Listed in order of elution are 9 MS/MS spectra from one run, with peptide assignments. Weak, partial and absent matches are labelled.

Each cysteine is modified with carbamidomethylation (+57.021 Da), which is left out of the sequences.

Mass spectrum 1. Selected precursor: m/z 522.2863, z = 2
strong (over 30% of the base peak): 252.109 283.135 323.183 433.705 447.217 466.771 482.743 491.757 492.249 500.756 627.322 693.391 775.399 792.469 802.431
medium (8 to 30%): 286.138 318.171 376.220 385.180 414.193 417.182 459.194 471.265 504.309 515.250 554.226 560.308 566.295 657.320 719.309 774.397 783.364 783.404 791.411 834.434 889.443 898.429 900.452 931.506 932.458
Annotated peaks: 318.171 -> y3 +GNK; 693.391 -> y6 +YLV; 792.469 -> y7 +V; 252.109 -> b3 +GGH; 627.322 -> b6 +VYL; 783.404 -> b8 +VG; 376.220 -> VYL internal
Assignment: GGHVYLVGNK (confidence 99%)
Theoretical neutral mass: 1042.5560 Da
Mass error: +2.0 ppm
Matched intensity: 27%
Backbone bonds with an ion: 5 of 9
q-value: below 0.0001
Organism: Flavobacterium johnsoniae

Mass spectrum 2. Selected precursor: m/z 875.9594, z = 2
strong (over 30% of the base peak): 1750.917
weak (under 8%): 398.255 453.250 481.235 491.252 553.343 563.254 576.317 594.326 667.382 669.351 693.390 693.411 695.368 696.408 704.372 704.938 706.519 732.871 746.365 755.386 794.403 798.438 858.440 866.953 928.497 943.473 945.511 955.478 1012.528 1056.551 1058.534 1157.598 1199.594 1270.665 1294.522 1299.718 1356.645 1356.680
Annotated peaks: 553.343 -> y5; 667.382 -> y6 +N; 1058.534 -> y9 +DFE; 1157.598 -> y10 +V; 1270.665 -> y11 +I; 704.372 -> y12²⁺ +H; 481.235 -> b4; 594.326 -> b5 +I; 693.390 -> b6 +V; 955.478 -> b8 +DF; 746.365 -> b13²⁺; 695.368 -> y12-H2O²⁺; 576.317 -> b5-H2O; 794.403 -> b14-NH3²⁺; 866.953 -> p-H2O²⁺
Assignment: LTEHIVDFENVGHLK (confidence 99%)
Theoretical neutral mass: 1749.9050 Da
Mass error: -0.4 ppm
Matched intensity: 23%
Backbone bonds with an ion: 8 of 14
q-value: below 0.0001
Organism: Flavobacterium johnsoniae

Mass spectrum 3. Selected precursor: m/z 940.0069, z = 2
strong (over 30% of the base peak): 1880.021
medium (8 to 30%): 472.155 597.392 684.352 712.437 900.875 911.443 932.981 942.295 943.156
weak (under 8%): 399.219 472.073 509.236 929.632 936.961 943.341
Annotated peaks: 911.443 -> y7; 597.392 -> b5; 712.437 -> b6 +D
Assignment: IKELLDAGKPMPEYFK (confidence 60%)

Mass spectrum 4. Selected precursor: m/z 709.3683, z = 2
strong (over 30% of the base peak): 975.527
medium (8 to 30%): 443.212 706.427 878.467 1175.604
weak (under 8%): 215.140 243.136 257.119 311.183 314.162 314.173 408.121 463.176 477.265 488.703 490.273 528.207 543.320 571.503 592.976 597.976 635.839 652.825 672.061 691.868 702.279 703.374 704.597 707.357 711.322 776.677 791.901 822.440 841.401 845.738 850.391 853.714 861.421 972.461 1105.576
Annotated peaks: 975.527 -> y9; 1175.604 -> y11 +AE; 652.825 -> y12²⁺ +E; 243.136 -> b2 +IE; 314.173 -> b3 +A; 443.212 -> b4 +E; 822.440 -> b8-H2O; 215.140 -> a2
Assignment: IEAENVLATQMAK (confidence 80%)

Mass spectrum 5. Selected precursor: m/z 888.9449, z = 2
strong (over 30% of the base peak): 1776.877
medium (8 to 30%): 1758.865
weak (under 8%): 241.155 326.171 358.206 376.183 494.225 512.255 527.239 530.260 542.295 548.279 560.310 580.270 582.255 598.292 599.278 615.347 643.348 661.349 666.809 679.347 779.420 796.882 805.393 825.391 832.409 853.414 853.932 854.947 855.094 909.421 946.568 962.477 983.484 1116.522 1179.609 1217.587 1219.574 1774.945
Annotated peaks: 825.391 -> y7; 1116.522 -> y10 +PGH; 1217.587 -> y11 +T; 666.809 -> y12²⁺ +D; 796.882 -> y14²⁺ +FL; 832.409 -> y15²⁺ +A; 560.310 -> b5; 661.349 -> b6 +T; 542.295 -> b5-H2O; 643.348 -> b6-H2O; 1776.877 -> p
Assignment: IAFLDTPGHEAFTAMR (confidence 90%)
Theoretical neutral mass: 1775.8665 Da
Mass error: +4.9 ppm
Matched intensity: 68%
Backbone bonds with an ion: 6 of 15
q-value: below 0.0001
Organism: Flavobacterium johnsoniae

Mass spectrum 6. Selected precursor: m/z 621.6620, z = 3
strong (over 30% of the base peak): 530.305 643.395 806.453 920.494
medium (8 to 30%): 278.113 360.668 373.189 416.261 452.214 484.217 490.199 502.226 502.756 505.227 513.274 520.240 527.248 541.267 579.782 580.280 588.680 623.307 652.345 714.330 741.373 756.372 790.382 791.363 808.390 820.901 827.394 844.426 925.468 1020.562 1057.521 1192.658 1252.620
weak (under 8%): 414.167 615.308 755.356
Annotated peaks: 416.261 -> y3 +QIR; 530.305 -> y4 +N; 643.395 -> y5 +I; 806.453 -> y6 +Y; 920.494 -> y7 +N; 502.226 -> b6; 615.308 -> b7 +I; 844.426 -> b10 +GTA; 1057.521 -> b12 +VN; 513.274 -> y4-NH3; 484.217 -> b6-H2O; 827.394 -> b10-NH3; 925.468 -> b11-H2O; 278.113 -> NY internal
Assignment: GASTANIGTAVNYINQIR (confidence 90%)
Theoretical neutral mass: 1861.9646 Da
Mass error: -0.2 ppm
Matched intensity: 58%
Backbone bonds with an ion: 8 of 17
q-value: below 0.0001
Organism: Flavobacterium johnsoniae

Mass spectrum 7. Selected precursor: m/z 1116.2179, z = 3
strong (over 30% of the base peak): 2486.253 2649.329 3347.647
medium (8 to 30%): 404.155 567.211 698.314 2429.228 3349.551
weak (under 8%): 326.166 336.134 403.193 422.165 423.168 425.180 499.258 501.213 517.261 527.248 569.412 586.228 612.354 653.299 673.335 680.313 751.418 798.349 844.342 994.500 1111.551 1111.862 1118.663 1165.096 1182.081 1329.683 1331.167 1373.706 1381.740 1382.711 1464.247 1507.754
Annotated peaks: 2429.228 -> y22; 2486.253 -> y23 +G; 2649.329 -> y24 +Y; 422.165 -> b4; 698.314 -> b6 +YI; 404.155 -> b4-H2O; 567.211 -> b5-H2O; 844.342 -> b7-NH3; 527.248 -> YSYI internal
Assignment: NGYSYIYGTGDAATVLYAEDKYDITKEVVK (confidence 60%)

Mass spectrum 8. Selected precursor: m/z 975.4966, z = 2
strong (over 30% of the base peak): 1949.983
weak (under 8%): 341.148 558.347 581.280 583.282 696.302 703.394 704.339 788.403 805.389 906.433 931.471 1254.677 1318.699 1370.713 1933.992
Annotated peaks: 704.339 -> y5; 931.471 -> y7 +NL; 1254.677 -> y10 +PII; 581.280 -> b5; 696.302 -> b6 +D; 906.433 -> b8 +PI; 1949.983 -> p
Assignment: SMFSKDPIINLENWQK (confidence 90%)
Theoretical neutral mass: 1948.9717 Da
Mass error: +3.6 ppm
Matched intensity: 85%
Backbone bonds with an ion: 5 of 15
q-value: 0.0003

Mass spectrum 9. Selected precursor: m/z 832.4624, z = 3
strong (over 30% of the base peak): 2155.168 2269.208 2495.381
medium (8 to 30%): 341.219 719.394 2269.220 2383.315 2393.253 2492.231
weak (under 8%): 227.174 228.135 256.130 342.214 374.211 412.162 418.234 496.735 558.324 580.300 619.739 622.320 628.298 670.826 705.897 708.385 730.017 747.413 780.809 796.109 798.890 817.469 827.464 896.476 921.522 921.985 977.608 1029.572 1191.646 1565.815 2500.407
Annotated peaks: 418.234 -> y4; 708.385 -> y12²⁺; 921.522 -> y16²⁺; 1029.572 -> y18²⁺ +ES; 2155.168 -> y19 +P; 2269.208 -> y20 +N; 1191.646 -> y21²⁺ +L; 227.174 -> b2 +IL; 341.219 -> b3 +N; 2495.381 -> p; 228.135 -> LN internal
Assignment: ILNPESSLILEKNDILWVVGDK (confidence 90%)
Theoretical neutral mass: 2494.3683 Da
Mass error: -1.2 ppm
Matched intensity: 70%
Backbone bonds with an ion: 7 of 21
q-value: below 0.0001
Organism: Flavobacterium johnsoniae

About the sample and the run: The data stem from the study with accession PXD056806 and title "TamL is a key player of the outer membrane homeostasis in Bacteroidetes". Derived from Flavobacterium johnsoniae. Conditions of this sample: medium: CYE medium. Protein cleavage by trypsin. The measurements were made on timsTOF Pro.